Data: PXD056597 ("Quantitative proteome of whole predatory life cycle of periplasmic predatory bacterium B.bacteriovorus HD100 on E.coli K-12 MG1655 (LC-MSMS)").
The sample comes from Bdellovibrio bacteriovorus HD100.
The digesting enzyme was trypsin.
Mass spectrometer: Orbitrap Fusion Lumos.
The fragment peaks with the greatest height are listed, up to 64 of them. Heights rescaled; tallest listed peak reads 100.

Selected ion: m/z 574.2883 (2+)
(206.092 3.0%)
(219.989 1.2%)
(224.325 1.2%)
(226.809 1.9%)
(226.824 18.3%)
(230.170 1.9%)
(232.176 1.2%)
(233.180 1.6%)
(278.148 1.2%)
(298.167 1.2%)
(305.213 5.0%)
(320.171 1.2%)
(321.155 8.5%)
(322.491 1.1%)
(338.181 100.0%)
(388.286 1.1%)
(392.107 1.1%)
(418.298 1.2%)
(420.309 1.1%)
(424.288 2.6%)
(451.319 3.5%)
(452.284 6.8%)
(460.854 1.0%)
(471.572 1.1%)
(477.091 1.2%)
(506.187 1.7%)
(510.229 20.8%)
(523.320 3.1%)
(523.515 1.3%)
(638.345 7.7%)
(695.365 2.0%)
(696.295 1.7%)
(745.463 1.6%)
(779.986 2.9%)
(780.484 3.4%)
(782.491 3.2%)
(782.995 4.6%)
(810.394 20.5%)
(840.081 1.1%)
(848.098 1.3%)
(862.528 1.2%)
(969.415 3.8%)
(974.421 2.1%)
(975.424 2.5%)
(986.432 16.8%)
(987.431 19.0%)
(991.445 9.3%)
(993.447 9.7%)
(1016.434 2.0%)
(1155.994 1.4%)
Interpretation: [TMTpro]-FADGDYR
P(correct): 0.90
Not ruled out: none close
Mods: a TMTpro tag on the N-terminus | Elemental formula: C45[13C]7H75N11[15N]2O16 | Calculated mass: 1146.5630 Da | Precursor mass error: -0.9 ppm | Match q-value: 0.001 | Protein match: Uncharacterized protein (Bd3023, Q6MIX2) | Position in protein: 63-69 | Taxon: Bdellovibrio bacteriovorus | Observed mass: 1146.562 Da
Peak annotations: 338.181 y2 | 510.229 y4 | 696.295 y6 | 452.284 b1 | 523.320 b2 | 638.345 b3 | 695.365 b4 | 810.394 b5 | 320.171 y2-H2O | 321.155 y2-NH3 | 424.288 a1 | 305.213 tag ion